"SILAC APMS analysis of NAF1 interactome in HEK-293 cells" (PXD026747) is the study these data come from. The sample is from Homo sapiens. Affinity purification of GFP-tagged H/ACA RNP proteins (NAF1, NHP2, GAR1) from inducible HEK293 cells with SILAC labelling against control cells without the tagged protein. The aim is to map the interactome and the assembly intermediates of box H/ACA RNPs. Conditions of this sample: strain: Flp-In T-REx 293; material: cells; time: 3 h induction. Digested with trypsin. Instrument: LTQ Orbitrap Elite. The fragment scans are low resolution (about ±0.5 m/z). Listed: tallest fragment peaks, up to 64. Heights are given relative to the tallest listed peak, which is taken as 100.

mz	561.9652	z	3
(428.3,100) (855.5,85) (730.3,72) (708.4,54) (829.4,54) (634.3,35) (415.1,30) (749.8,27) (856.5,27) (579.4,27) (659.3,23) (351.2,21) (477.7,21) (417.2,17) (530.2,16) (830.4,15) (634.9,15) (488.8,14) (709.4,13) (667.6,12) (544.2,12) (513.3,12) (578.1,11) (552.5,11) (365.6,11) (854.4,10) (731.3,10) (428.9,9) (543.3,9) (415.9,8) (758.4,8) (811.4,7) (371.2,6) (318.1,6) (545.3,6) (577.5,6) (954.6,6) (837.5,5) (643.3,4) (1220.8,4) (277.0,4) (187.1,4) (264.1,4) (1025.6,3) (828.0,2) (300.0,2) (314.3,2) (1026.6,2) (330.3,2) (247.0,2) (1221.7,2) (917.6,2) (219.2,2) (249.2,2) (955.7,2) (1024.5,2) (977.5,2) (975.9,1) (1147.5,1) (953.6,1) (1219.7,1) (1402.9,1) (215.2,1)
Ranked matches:
1. ADMVIEAVFEDLSLK[Label:2H(4)] [very high, 99%]
Calculated monoisotopic mass: 1682.8739 Da
Precursor error: -0.1 ppm
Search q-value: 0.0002
From protein: Trifunctional enzyme subunit alpha, mitochondrial (HADHA, P40939)
Protein positions: 441-455
Taxon: Homo sapiens
Observed mass: 1682.874 Da
Order taken from the database: A1-D2, D11-L12, L14-K15
Fragment assignments: 264.1 = y2; 351.2 = y3; 579.4 = y5; 708.4 = y6; 855.5 = y7; 428.3 = y7++; 954.6 = y8; 477.7 = y8++; 1025.6 = y9; 513.3 = y9++; 578.1 = y10++; 634.3 = y11++; 749.8 = y13++; 187.1 = b2; 318.1 = b3; 417.2 = b4; 530.2 = b5; 659.3 = b6; 730.3 = b7; 365.6 = b7++; 829.4 = b8; 415.1 = b8++; 488.8 = b9++; 667.6 = b12++; 837.5 = y7-H2O; 300.0 = b3-H2O; 811.4 = b8-H2O; 544.2 = b10-H2O++; 758.4 = b14-H2O++; 709.4 = y6 isotope; 731.3 = b7 isotope; 830.4 = b8 isotope; 856.5 = y7 isotope; 955.7 = y8 isotope; 1026.6 = y9 isotope